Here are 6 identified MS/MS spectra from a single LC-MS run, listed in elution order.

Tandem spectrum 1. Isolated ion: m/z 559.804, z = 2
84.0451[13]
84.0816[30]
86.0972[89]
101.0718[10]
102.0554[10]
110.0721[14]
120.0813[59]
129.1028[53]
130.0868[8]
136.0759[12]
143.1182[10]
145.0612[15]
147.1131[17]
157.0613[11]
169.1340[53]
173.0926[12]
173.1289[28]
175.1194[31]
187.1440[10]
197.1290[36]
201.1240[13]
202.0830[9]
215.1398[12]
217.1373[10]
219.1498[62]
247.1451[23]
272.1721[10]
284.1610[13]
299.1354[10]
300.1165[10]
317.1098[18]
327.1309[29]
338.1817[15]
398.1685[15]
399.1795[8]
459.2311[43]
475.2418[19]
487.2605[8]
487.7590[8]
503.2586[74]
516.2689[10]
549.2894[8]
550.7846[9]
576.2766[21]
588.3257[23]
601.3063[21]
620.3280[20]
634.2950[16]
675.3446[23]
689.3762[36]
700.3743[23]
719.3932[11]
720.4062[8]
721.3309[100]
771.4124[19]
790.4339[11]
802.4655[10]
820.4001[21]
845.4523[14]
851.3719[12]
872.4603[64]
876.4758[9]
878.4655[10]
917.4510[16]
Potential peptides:
1. FVTAVNNTPR: 0.99
Peak annotations: 120.0813 imm(F), 175.1194 y1, 219.1498 a2, 247.1451 b2, 272.1721 y2, 487.2605 y4, 601.3063 y5, 700.3743 y6, 771.4124 y7, 872.4603 y8
Probably co-isolated: SDPVSMPGSSR, 2+, precursor 560.26. Ions: 503.2586 y5, 634.2950 y6, 721.3309 y7, 820.4001 y8, 917.4510 y9

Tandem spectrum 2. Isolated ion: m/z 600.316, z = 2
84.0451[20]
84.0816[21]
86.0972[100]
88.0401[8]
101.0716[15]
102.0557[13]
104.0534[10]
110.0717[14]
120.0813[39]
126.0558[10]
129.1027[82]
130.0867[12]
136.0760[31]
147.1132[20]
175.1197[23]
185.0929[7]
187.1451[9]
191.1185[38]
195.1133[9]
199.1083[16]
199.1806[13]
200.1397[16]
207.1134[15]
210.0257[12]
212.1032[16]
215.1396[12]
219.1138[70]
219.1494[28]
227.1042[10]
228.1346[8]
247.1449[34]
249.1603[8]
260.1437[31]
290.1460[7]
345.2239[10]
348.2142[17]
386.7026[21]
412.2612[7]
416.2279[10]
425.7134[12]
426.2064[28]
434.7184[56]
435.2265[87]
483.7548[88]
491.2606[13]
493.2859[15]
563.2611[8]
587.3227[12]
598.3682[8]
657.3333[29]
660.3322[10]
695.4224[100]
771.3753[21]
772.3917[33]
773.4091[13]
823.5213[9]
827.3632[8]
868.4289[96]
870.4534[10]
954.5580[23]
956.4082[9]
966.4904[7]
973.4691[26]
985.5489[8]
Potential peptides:
1. AFLPNGPSPGSR: 0.99
Peak annotations: 86.0972 imm(L/I), 120.0813 imm(F), 175.1197 y1, 191.1185 a2, 219.1138 b2, 416.2279 y4, 425.7134 y9-H2O 2+, 426.2064 y9-NH3 2+, 434.7184 y9 2+, 491.2606 y10 2+, 657.3333 y7, 771.3753 y8, 868.4289 y9

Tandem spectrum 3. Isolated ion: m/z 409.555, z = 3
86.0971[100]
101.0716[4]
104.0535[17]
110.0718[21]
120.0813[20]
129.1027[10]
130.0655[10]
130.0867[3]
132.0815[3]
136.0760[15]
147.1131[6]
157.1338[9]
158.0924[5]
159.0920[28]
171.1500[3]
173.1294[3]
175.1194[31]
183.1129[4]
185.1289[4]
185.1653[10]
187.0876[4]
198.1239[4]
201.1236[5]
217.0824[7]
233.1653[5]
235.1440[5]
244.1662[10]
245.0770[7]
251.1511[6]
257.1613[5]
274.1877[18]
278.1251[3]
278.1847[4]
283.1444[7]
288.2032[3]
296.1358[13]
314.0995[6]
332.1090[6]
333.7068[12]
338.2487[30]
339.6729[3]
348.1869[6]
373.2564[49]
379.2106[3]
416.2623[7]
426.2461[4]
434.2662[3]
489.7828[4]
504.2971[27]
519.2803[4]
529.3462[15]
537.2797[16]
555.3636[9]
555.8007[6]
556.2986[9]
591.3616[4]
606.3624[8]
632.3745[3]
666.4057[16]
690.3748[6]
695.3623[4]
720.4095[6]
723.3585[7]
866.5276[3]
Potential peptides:
1. SAHLQWMVVR: 0.99
Peak annotations: 86.0971 imm(L/I), 101.0716 imm(Q), 104.0535 imm(M), 110.0718 imm(H), 158.0924 y1-NH3, 159.0920 imm(W), 175.1194 y1, 251.1511 int(HL), 257.1613 y2-NH3, 274.1877 y2, 278.1251 b3-H2O, 296.1358 b3, 373.2564 y3, 379.2106 int(HLQ), 504.2971 y4, 537.2797 b5, 690.3748 y5, 695.3623 a6, 723.3585 b6

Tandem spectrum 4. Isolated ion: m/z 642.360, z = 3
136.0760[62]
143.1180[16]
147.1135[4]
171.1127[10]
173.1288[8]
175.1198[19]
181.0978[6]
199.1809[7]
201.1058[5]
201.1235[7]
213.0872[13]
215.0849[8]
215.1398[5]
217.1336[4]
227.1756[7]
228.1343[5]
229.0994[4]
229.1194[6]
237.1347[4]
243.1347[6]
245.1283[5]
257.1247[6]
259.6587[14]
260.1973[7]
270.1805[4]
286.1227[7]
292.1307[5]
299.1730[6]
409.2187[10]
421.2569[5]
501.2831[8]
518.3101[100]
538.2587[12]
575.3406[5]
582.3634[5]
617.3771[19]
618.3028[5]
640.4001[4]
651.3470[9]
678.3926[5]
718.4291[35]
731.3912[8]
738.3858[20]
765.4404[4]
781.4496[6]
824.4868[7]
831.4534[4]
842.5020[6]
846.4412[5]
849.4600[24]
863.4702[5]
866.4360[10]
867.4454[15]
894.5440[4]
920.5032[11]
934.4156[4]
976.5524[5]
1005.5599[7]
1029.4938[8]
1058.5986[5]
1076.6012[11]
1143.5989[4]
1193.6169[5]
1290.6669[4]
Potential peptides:
1. GLVEKLTTYAMTVPFVR: 0.99
Peak annotations: 136.0760 imm(Y), 143.1180 a2, 171.1127 b2, 173.1288 int(TV-CO), 175.1198 y1, 201.1235 int(TV), 215.1398 int(LT), 217.1336 int(PF-CO), 229.1194 int(VE), 245.1283 int(PF), 259.6587 y4 2+, 270.1805 b3, 421.2569 y3, 501.2831 y4-NH3, 518.3101 y4, 617.3771 y5, 640.4001 b6, 718.4291 y6, 824.4868 b8-H2O, 831.4534 y7-H2O, 842.5020 b8, 849.4600 y7, 920.5032 y8, 1005.5599 b9, 1058.5986 b10-H2O, 1076.6012 b10, 1290.6669 b12-H2O
Probably co-isolated: LLQQVAQIYQSIEFSR, 3+, precursor 641.69. Ions: 227.1756 b2, 409.2187 y3, 538.2587 y4, 582.3634 b5, 651.3470 y5, 866.4360 y7, 894.5440 b8

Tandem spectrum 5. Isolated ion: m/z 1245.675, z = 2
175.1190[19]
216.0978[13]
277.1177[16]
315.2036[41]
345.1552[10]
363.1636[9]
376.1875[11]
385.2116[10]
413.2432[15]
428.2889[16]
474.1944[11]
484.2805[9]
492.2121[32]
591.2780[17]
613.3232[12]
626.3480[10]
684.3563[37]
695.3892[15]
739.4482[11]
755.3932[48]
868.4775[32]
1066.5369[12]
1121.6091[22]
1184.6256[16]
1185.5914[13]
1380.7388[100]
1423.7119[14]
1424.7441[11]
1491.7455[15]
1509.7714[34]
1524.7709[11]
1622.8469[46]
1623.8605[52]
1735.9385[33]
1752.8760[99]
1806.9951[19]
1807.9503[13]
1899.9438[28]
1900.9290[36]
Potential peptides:
1. EVLAEAAAILEPVGLQEEAELPAK: 0.90
Peak annotations: 315.2036 y3, 385.2116 int(LAEA), 413.2432 b4, 428.2889 y4, 613.3232 b6, 684.3563 b7, 755.3932 b8, 868.4775 b9, 1184.6256 y11, 1380.7388 y13, 1491.7455 y14-H2O, 1509.7714 y14, 1622.8469 y15, 1623.8605 y15 iso1, 1735.9385 y16, 1806.9951 y17

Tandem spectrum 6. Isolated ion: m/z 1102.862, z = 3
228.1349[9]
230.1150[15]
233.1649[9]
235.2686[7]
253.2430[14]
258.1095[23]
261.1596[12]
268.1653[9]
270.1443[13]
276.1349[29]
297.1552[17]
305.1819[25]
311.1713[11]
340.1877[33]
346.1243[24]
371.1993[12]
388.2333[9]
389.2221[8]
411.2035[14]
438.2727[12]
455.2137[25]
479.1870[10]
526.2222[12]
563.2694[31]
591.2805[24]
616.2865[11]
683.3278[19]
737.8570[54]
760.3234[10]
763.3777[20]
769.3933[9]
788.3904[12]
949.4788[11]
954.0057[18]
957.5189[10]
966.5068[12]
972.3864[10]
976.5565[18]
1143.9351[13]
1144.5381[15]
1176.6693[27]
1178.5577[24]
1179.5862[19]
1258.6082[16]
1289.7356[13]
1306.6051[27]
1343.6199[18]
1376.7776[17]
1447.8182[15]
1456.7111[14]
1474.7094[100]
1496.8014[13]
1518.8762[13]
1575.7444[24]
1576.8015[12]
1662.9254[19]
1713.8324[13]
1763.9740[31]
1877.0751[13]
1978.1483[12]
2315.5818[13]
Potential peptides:
1. AQPLEDLDGFQELFQTPAGANDSVTVEESAK: 0.90
Peak annotations: 270.1443 int(TPA), 297.1552 b3, 305.1819 y3, 340.1877 int(PLE), 346.1243 int(EES), 389.2221 int(LFQ), 455.2137 int(PLED), 563.2694 y5, 616.2865 y12-H2O 2+, 683.3278 int(PLEDLD), 737.8570 y15 2+, 763.3777 y7, 788.3904 y16 2+, 949.4788 y9, 1178.5577 y11, 1306.6051 y13, 1343.6199 b12, 1456.7111 b13, 1474.7094 y15, 1575.7444 y16, 1713.8324 b15-H2O

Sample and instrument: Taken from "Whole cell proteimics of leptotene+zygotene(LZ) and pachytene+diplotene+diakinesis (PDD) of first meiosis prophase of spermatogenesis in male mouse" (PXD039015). The specimen is from Mus musculus. Digestion of the proteins employed trypsin. The fragmentation method was HCD, and the measurements were made on Q Exactive Plus.